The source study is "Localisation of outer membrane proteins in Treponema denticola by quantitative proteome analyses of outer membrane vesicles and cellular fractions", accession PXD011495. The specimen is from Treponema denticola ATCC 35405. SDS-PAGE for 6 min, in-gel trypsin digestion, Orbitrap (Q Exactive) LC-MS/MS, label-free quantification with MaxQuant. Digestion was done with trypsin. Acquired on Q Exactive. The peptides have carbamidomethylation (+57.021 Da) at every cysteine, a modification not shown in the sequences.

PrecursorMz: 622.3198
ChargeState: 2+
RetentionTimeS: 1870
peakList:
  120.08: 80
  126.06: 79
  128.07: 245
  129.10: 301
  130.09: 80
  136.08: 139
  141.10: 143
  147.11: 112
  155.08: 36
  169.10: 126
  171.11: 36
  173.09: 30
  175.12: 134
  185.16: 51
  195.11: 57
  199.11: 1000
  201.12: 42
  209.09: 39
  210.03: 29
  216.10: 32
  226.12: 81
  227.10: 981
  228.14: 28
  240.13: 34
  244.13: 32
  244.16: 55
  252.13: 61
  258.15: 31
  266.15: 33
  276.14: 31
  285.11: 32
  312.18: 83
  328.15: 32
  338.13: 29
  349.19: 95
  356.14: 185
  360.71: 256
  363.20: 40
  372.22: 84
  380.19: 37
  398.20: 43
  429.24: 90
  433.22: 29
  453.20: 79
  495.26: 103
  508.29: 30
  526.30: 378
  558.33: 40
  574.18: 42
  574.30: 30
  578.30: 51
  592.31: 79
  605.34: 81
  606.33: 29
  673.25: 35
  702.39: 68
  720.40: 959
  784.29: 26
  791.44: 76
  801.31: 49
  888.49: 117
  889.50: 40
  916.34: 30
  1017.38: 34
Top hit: (+26.02)-AEEPAPPPGPQK - 0.90
Share of listed intensity explained: 75%
Bonds covered: 9 of 11
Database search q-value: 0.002
Source protein: Surface antigen, putative (TDE_2735, Q73J41)
Protein positions: 32-43
Organism: Treponema denticola
Observed mass: 1242.625 Da
Peaks accounted for:
147.11,y1
372.22,y3
429.24,y4
526.30,y5
312.18,y6++
720.40,y7
360.71,y7++
791.44,y8
888.49,y9
227.10,b2
356.14,b3
453.20,b4
129.10,y1-H2O
130.09,y1-NH3
258.15,y2-NH3
209.09,b2-H2O
338.13,b3-H2O
199.11,a2
328.15,a3
141.10,PA-CO internal
155.08,PG internal
169.10,PA internal
195.11,PP internal
226.12,PQ internal
252.13,PPG internal
266.15,PAP internal
349.19,PPPG internal
363.20,PAPP internal
380.19,PGPQ internal
574.30,PPPGPQ internal